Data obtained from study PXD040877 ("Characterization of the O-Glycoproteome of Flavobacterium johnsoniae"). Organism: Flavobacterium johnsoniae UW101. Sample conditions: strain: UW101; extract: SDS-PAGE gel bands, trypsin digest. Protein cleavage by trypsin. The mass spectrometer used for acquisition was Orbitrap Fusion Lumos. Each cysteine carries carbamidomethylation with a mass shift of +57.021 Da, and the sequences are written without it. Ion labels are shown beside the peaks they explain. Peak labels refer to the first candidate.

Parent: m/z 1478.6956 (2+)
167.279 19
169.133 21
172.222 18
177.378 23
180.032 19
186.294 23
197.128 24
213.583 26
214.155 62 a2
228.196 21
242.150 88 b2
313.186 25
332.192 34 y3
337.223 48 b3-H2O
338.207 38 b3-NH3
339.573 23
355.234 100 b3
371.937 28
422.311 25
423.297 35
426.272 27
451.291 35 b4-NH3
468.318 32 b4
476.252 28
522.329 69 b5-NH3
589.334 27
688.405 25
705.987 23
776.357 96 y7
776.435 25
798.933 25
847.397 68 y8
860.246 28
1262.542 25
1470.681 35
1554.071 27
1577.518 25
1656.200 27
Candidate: QILIAYVTGATNGYDHNYDAPTMDANK
Estimated confidence: uncertain, 60%
Runners-up: nothing close
Observed mass: 2955.377 Da